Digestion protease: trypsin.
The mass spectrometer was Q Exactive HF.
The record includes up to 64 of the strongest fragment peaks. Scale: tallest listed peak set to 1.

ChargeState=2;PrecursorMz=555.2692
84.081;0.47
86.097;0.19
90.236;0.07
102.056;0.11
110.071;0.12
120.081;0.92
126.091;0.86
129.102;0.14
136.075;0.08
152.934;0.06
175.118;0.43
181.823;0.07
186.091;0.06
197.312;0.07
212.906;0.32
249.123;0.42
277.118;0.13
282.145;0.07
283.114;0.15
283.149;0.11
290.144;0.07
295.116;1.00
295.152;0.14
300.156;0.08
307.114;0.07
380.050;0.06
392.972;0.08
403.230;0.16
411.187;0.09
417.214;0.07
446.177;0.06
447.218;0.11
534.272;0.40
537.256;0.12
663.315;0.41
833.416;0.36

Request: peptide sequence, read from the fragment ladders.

Charge 2+ and m/z 555.2692 put the neutral mass of the precursor at 1108.524 Da.

Reading the y ions from the C-terminus, with water plus a proton (19.018) as the start:
y1 175.118: +156.100 = R
y2 290.144: +115.026 = D
y3 403.230: +113.086 = L/I
y4 534.272: +131.042 = M
y5 663.315: +129.043 = E
y ion 833.416: +170.101 = a mass that would fit A + V, or G + L/I
From the end of the y ladder to the whole peptide (MH+): 276.12 = a mass that would fit E + F

b ladder (N-terminus first), start = proton (1.007):
b2 277.118: +276.111 = a mass that would fit E + F
b ion 447.218: +170.100 = a mass that would fit A + V, or G + L/I

So far the sequence reads [276.111][170.100]EMLDR, with masses in place of the unread parts. Read L as L or I.

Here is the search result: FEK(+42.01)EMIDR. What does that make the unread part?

276.111 Da is FE, whose residues add up to 276.111.
170.100 Da is K(+42.01), whose residues add up to 170.106.
Total: 1108.522 Da calculated, 1108.524 Da from the precursor.

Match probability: 99%
Peak labels: 175.118 is y1+; 290.144 is y2+; 403.230 is y3+; 534.272 is y4+; 663.315 is y5+; 833.416 is y6+; 417.214 is y6++; 277.118 is b2+; 447.218 is b3+; 249.123 is a2+; 282.145 is EK(+42.01)-H2O internal; 300.156 is EK(+42.01) internal; 86.097 is immonium L/I; 102.056 is immonium E; 120.081 is immonium F; 126.091 is immonium K(ac)-NH3